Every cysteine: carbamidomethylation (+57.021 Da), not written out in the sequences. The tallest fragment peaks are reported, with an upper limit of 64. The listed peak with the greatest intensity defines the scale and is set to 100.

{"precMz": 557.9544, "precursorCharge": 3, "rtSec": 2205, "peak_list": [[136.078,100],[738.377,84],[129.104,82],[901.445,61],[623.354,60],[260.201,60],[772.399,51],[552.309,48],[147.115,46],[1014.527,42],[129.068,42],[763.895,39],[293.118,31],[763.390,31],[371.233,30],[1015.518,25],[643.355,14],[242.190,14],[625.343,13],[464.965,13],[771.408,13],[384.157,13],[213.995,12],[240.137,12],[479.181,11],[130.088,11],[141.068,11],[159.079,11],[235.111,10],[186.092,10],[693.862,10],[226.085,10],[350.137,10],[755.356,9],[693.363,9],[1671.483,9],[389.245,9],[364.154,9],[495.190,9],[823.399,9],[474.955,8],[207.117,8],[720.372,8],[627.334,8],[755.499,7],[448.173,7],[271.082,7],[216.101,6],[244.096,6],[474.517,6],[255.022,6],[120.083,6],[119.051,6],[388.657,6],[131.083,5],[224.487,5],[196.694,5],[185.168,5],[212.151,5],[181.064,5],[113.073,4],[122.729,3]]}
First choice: (+42.01)-M(+15.99)KPSRLYDAYELK
Estimated probability: 99%
Error: +4.5 ppm
Share of listed intensity explained: 60%
Cleavages seen: 8 of 12
Source protein: Annexin A5 (ANXA5, P08758)
Position in protein: 85-97
Protein's organism: Homo sapiens
Observed mass: 1670.841 Da
Stretches of unproven order: M1-R5
Annotated peaks:
- y1+, 147.115
- y2+, 260.201
- y3+, 389.245
- y4+, 552.309
- y5+, 623.354
- y6+, 738.377
- y7+, 901.445
- y8+, 1014.527
- y1-H2O+, 129.104
- y1-NH3+, 130.088
- y2-H2O+, 242.190
- y3-H2O+, 371.233
- y6-H2O+, 720.372
- int(AY-CO), 207.117
- int(AY), 235.111
- int(YE), 293.118
- int(YDA), 350.137
- int(AYE), 364.154
- int(DAYE), 479.181
- imm Y, 136.078

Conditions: Derived from Homo sapiens. Fragmentation was carried out by HCD.